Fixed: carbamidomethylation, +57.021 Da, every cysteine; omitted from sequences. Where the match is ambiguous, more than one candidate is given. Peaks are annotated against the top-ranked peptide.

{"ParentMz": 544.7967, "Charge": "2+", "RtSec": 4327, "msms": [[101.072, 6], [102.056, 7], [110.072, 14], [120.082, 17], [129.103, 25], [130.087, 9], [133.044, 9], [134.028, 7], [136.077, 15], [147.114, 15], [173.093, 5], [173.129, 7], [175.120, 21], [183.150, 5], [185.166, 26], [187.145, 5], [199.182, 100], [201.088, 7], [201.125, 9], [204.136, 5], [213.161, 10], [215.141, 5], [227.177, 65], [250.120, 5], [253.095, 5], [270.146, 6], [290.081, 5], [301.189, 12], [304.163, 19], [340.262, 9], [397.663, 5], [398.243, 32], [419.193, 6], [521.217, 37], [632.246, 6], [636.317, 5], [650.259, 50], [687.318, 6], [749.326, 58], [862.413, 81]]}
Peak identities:
175.120,y1 +R
304.163,y2 +Q(+0.98)
521.217,y4 +GC
650.259,y5 +E
749.326,y6 +V
862.413,y7 +I
227.177,b2 +LI
340.262,b3 +I
632.246,y5-H2O
199.182,a2
185.166,IV-CO internal
213.161,IV internal
290.081,CQ(+0.98) internal
102.056,imm. E
133.044,imm. C(cam)
ID: LIIVEGCQ(+0.98)R (high, 99%)
Monoisotopic mass: 1087.5696 Da | Precursor error: +8.5 ppm | Intensity explained: 68% | Bonds covered: 6 of 8 | Observed mass: 1087.579 Da

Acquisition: The biological material was derived from Homo sapiens. Sample conditions: method: Q Exactive, LC-MS/MS. The enzyme used for digestion was trypsin. MS/MS fragmentation: HCD.